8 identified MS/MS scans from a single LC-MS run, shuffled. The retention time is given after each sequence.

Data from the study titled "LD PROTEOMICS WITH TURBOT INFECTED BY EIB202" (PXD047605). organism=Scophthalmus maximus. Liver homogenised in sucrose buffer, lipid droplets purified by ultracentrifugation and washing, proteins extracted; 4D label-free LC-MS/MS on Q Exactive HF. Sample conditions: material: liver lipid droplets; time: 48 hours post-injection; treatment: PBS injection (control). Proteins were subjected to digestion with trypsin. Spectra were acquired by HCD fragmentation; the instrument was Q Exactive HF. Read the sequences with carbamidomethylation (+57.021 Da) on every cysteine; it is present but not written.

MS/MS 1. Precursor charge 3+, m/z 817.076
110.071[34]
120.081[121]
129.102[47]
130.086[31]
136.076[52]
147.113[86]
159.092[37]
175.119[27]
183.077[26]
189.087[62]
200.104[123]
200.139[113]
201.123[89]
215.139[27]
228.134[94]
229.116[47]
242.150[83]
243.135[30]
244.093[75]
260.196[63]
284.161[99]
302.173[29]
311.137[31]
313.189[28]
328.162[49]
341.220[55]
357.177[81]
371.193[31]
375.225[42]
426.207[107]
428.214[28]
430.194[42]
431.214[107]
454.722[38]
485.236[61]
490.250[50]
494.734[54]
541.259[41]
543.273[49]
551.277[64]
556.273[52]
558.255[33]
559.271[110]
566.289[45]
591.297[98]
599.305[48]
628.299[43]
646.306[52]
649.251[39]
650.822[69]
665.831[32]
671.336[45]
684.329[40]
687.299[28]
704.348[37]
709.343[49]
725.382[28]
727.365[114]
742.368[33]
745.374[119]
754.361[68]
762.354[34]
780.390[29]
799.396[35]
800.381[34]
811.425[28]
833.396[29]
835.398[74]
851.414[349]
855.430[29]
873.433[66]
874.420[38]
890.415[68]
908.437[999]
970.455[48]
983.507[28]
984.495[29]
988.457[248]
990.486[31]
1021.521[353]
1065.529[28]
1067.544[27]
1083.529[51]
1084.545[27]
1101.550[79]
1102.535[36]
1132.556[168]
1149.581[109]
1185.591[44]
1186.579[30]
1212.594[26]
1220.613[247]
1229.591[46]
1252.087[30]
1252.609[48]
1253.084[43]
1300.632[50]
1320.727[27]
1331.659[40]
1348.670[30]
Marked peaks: 147.113 y1+ +K | 260.196 y2+ +L | 375.225 y3+ +D | 490.250 y4+ +D | 591.297 y5+ +T | 754.361 y6+ +Y | 851.414 y7+ +P | 426.207 y7++ | 908.437 y8+ +G | 454.722 y8++ | 1021.521 y9+ +L | 1149.581 y10+ +Q | 1220.613 y11+ +A | 1348.670 y12+ +Q | 189.087 b2+ +TS | 302.173 b3+ +L | 431.214 b4+ +E | 559.271 b5+ +Q | 646.306 b6+ +S | 745.374 b7+ +V | 873.433 b8+ +Q | 988.457 b9+ +D | 1101.550 b10+ +L | 1229.591 b11+ +Q | 1300.632 b12+ +A | 129.102 y1-H2O+ | 130.086 y1-NH3+ | 833.396 y7-H2O+ | 890.415 y8-H2O+ | 1132.556 y10-NH3+ | 566.289 y10-H2O++ | 1331.659 y12-NH3+ | 665.831 y12-H2O++ | 780.390 y14-NH3++ | 1065.529 y19-H2O++ | 284.161 b3-H2O+ | 541.259 b5-H2O+ | 628.299 b6-H2O+ | 727.365 b7-H2O+ | 855.430 b8-H2O+ | 970.455 b9-H2O+ | 1083.529 b10-H2O+ | 200.104 internal QA | 200.139 internal VQ-CO | 201.123 internal SL | 215.139 internal LE-CO | 228.134 internal VQ | 229.116 internal DL | 242.150 internal LQ | 243.135 internal LE | 244.093 internal QD | 313.189 internal LQA | 328.162 internal QAQ | 357.177 internal QDL | 371.193 internal LEQ | 428.214 internal DLQA | 430.194 internal SVQD | 485.236 internal QDLQ | 136.076 immonium Y
Peptide call: TSLEQSVQDLQAQLGPYTDDLK
Match confidence: very strong, 99%
tR = 72.0 min

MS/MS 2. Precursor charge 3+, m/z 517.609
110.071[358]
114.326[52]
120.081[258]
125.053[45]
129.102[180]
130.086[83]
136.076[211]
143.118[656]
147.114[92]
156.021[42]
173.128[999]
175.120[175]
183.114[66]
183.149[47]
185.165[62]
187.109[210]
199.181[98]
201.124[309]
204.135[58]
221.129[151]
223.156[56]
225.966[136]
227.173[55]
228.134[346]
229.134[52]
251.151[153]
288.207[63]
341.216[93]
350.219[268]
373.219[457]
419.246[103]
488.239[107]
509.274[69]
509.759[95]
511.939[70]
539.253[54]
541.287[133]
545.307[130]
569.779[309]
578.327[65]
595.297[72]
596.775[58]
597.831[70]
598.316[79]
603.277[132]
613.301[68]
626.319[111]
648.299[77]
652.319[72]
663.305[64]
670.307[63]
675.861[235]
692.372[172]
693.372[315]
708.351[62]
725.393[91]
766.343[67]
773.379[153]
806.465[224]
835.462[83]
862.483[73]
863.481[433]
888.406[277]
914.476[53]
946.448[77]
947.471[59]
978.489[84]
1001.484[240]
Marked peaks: 175.120 y1+ +R | 373.219 y3+ +PT | 488.239 y4+ +D | 603.277 y5+ +D | 773.379 y7+ +GL | 888.406 y8+ +D | 1001.484 y9+ +I | 569.779 y10++ +H | 626.319 y11++ +L | 675.861 y12++ +V | 725.393 y13++ +V | 201.124 b2+ +TV | 835.462 b8+ | 183.114 b2-H2O+ | 173.128 a2+ | 511.939 prec-NH3+++ | 350.219 internal VLH | 110.071 immonium H
Peptide call: TVVLHIDGLDDPTR
Match confidence: very strong, 99%
tR = 40.5 min

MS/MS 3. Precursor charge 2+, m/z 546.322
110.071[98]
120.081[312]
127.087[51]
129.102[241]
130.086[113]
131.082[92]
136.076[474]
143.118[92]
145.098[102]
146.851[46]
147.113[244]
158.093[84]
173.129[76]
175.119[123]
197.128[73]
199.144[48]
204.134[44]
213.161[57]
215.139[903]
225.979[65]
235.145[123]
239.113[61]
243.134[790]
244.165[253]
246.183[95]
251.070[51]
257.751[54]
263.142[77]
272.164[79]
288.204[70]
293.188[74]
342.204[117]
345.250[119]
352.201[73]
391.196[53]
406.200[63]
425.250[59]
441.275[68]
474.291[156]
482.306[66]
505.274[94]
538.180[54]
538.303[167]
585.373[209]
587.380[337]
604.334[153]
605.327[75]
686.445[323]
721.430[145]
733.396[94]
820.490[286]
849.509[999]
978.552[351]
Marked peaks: 147.113 y1+ +K | 246.183 y2+ +V | 345.250 y3+ +V | 474.291 y4+ +E | 587.380 y5+ +L | 686.445 y6+ +V | 849.509 y7+ +Y | 425.250 y7++ | 978.552 y8+ +E | 243.134 b2+ +LE | 406.200 b3+ +Y | 505.274 b4+ +V | 129.102 y1-H2O+ | 130.086 y1-NH3+ | 215.139 a2+ | 199.144 internal VV | 213.161 internal VL | 235.145 internal YV-CO | 263.142 internal YV | 342.204 internal VLE | 136.076 immonium Y
Peptide call: LEYVLEVVK
Match confidence: very strong, 99%
tR = 47.5 min

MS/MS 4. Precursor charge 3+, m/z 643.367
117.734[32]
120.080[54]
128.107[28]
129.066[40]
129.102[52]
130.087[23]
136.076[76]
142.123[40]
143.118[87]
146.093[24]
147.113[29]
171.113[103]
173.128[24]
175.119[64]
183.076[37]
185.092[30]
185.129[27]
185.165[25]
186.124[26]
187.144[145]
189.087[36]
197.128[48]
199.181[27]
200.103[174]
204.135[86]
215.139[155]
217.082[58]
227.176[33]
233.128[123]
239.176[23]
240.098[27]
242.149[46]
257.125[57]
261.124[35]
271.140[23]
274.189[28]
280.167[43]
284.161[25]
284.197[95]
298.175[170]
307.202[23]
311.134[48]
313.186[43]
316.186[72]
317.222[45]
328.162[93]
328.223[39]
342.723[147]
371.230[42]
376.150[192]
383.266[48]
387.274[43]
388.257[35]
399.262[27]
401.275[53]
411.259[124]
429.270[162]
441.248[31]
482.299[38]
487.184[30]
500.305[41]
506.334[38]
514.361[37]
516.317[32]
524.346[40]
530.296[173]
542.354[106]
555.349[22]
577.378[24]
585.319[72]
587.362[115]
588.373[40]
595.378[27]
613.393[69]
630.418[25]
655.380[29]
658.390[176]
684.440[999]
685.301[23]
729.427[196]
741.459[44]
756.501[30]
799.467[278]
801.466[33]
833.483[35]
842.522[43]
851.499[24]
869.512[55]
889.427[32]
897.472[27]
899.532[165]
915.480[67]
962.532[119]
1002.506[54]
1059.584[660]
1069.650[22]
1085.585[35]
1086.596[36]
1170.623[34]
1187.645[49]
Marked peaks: 175.119 y1+ +R | 274.189 y2+ +V | 387.274 y3+ +L | 684.440 y6+ +PSL | 342.723 y6++ | 799.467 y7+ +D | 962.532 y8+ +Y | 1059.584 y9+ +P | 530.296 y9++ | 1187.645 y10+ +Q | 215.139 b2+ +IT | 316.186 b3+ +T | 429.270 b4+ +L | 542.354 b5+ +I | 613.393 b6+ +A | 741.459 b7+ +Q | 869.512 b8+ +Q | 1170.623 y10-NH3+ | 585.319 y10-H2O++ | 197.128 b2-H2O+ | 298.175 b3-H2O+ | 411.259 b4-H2O+ | 524.346 b5-H2O+ | 595.378 b6-H2O+ | 851.499 b8-H2O+ | 187.144 a2+ | 401.275 a4+ | 514.361 a5+ | 185.092 internal PS | 185.129 internal IA | 199.181 internal LI-CO | 200.103 internal AQ | 227.176 internal LI | 233.128 internal PY-CO | 257.125 internal QQ | 261.124 internal PY | 313.186 internal IAQ | 328.162 internal AQQ | 328.223 internal TLI | 376.150 internal PYD | 399.262 internal TLIA | 441.248 internal IAQQ | 136.076 immonium Y
Peptide call: ITTLIAQQPYDPSLLVR
Match confidence: very strong, 99%
Another precursor seems to contribute: VAIVTASTDGIGLAAAQALGK/3 at m/z 643.03, with 147.113 y1+ | 171.113 b2+ | 204.135 y2+ | 284.197 b3+ | 383.266 b4+ | 388.257 y4+ | 516.317 y5+ | 555.349 b6+ | 658.390 y7+ | 729.427 y8+ | 899.532 y10+ | 915.480 b10+ | 1085.585 b12+
tR = 63.2 min

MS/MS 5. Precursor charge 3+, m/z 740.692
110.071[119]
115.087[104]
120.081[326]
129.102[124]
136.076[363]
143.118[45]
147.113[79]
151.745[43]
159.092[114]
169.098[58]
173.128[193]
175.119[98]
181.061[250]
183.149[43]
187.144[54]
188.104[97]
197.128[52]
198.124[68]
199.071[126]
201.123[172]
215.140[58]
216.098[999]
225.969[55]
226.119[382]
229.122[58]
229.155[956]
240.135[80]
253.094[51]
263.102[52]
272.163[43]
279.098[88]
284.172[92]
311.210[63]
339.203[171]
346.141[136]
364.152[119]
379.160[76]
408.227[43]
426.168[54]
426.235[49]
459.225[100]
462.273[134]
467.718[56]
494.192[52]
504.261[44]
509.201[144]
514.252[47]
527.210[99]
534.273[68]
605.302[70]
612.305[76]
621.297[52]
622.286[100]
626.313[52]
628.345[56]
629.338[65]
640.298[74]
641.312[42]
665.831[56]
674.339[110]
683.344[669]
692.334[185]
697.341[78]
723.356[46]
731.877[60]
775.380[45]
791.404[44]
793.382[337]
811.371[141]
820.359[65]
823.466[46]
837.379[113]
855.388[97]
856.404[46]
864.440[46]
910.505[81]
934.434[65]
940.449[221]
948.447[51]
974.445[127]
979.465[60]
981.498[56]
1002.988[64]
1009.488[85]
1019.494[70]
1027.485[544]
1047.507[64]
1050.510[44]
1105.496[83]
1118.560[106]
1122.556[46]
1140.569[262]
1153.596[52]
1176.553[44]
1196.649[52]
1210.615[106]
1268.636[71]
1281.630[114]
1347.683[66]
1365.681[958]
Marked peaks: 147.113 y1+ +K | 284.172 y2+ +H | 504.261 y4+ +GY | 605.302 y5+ +T | 692.334 y6+ +S | 793.382 y7+ +T | 940.449 y8+ +F | 1027.485 y9+ +S | 514.252 y9++ | 1140.569 y10+ +I | 1268.636 y11+ +Q | 1365.681 y12+ +P | 683.344 y12++ | 1002.988 y17++ | 216.098 b2+ +SQ | 379.160 b3+ +Y | 494.192 b4+ +D | 855.388 b7+ +FTL | 129.102 y1-H2O+ | 775.380 y7-H2O+ | 1009.488 y9-H2O+ | 1122.556 y10-H2O+ | 626.313 y11-NH3++ | 1347.683 y12-H2O+ | 199.071 b2-NH3+ | 837.379 b7-H2O+ | 934.434 b8-H2O+ | 1176.553 b10-NH3+ | 188.104 a2+ | 173.128 internal IS-CO | 187.144 internal TL-CO | 197.128 internal TL-H2O | 198.124 internal PQ-CO | 201.123 internal IS | 215.140 internal TL | 226.119 internal PQ | 263.102 internal DF | 279.098 internal YD | 339.203 internal LPQ | 346.141 internal DFT-H2O | 364.152 internal DFT | 426.168 internal YDF | 426.235 internal PQIS | 110.071 immonium H | 120.081 immonium F | 136.076 immonium Y
Peptide call: SQYDFTLPQISFTSTGYHK
Match confidence: very strong, 99%
tR = 60.6 min

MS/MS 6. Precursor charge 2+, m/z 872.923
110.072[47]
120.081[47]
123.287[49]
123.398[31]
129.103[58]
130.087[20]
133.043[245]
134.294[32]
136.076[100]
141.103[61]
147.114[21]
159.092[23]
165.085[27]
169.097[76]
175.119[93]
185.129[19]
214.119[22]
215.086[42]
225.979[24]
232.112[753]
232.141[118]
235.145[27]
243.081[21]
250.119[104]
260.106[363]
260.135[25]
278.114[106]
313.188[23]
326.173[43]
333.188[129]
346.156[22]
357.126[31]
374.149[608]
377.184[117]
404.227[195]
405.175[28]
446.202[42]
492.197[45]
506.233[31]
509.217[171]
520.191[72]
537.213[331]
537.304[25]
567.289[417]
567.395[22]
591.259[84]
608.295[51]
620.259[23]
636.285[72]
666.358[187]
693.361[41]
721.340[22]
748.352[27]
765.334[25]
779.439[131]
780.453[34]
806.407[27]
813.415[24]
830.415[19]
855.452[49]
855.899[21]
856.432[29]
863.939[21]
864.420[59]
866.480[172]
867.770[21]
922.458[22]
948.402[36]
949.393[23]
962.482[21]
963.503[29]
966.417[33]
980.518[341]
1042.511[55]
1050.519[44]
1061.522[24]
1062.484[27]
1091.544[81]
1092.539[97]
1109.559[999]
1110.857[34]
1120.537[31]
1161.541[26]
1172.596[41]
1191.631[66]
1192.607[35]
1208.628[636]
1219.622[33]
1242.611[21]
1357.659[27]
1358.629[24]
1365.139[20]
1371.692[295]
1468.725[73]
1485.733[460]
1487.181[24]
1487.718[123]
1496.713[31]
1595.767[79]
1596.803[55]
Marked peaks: 175.119 y1+ +R | 232.141 y2+ +G | 333.188 y3+ +T | 404.227 y4+ +A | 567.289 y5+ +Y | 666.358 y6+ +V | 779.439 y7+ +L | 866.480 y8+ +S | 980.518 y9+ +N | 1109.559 y10+ +E | 1208.628 y11+ +V | 1371.692 y12+ +Y | 1485.733 y13+ +N | 260.106 b2+ +CV | 374.149 b3+ +N | 537.213 b4+ +Y | 636.285 b5+ +V | 1091.544 y10-H2O+ | 1092.539 y10-NH3+ | 357.126 b3-NH3+ | 520.191 b4-NH3+ | 133.043 a1+ | 232.112 a2+ | 346.156 a3+ | 509.217 a4+ | 214.119 internal VN | 250.119 internal NY-CO | 278.114 internal NY | 377.184 internal VNY | 136.076 immonium Y
Peptide call: CVNYVENSLVYATGR
Match confidence: very strong, 99%
tR = 43.3 min

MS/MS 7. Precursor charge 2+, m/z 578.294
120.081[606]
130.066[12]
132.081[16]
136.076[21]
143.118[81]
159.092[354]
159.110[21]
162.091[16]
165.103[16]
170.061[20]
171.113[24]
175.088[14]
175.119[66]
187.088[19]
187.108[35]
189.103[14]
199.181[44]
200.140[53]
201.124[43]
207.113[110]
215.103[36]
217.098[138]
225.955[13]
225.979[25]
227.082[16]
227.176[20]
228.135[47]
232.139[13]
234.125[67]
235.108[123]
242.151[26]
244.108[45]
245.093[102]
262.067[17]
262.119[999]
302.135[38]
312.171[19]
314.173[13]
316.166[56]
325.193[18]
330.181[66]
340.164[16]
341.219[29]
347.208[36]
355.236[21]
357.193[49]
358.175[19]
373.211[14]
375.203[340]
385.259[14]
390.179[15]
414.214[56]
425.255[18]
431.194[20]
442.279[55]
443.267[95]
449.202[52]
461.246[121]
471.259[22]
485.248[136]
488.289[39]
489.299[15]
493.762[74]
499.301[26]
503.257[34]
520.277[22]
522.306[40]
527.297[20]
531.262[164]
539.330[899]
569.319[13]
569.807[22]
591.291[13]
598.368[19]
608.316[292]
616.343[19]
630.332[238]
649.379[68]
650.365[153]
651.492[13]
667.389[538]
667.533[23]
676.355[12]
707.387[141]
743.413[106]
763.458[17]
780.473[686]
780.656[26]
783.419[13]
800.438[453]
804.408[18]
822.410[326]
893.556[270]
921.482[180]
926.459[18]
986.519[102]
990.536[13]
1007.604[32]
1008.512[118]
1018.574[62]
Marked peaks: 175.119 y1+ +R | 461.246 y4+ +GQT | 608.316 y5+ +F | 707.387 y6+ +V | 822.410 y7+ +D | 921.482 y8+ +V | 1008.512 y9+ +S | 235.108 b2+ +FS | 449.202 b4+ +VD | 591.291 y5-NH3+ | 804.408 y7-H2O+ | 217.098 b2-H2O+ | 316.166 b3-H2O+ | 431.194 b4-H2O+ | 207.113 a2+ | 302.135 internal SVD | 314.173 internal VDV | 120.081 immonium F
Peptide call: FSVDVFGQTR
Match confidence: very strong, 99%
Another precursor seems to contribute: FNIIQPGPIR/2 at m/z 577.84, with 262.119 b2+ | 375.203 b3+ | 385.259 y3+ | 442.279 y4+ | 488.289 b4+ | 539.330 y5+ | 616.343 b5+ | 667.389 y6+ | 780.473 y7+ | 893.556 y8+ | 1007.604 y9+
tR = 45.2 min

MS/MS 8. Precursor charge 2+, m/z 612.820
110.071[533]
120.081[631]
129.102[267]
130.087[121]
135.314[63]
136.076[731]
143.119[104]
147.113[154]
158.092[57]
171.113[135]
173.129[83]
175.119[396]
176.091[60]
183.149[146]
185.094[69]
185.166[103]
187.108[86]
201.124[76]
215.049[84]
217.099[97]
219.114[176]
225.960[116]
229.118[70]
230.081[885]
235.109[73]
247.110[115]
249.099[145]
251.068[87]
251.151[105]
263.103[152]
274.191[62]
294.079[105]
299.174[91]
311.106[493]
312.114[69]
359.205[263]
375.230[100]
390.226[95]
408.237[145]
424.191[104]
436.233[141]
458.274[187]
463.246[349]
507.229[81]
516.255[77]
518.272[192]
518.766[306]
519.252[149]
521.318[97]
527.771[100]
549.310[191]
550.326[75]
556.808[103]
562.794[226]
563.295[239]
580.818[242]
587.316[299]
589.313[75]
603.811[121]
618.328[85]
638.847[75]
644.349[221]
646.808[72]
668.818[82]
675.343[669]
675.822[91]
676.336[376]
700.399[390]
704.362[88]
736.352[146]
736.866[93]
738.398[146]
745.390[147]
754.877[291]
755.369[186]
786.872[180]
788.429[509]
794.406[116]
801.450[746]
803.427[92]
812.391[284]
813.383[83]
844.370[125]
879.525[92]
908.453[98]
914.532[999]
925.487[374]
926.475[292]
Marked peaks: 175.119 y1+ +R | 359.205 y3+ +PS | 458.274 y4+ +V | 587.316 y5+ +E | 700.399 y6+ +L | 801.450 y7+ +T | 914.532 y8+ +I | 311.106 b2+ +YM[Oxidation] | 424.191 b3+ +I | 158.092 y1-NH3+ | 247.110 b2-CH4SO+ | 507.229 b4-H2O+ | 580.818 prec-CH4SO++ | 603.811 prec-H2O++ | 136.076 immonium Y
Peptide call: YM[Oxidation]ITLEVPSR
Match confidence: very strong, 99%
tR = 41.2 min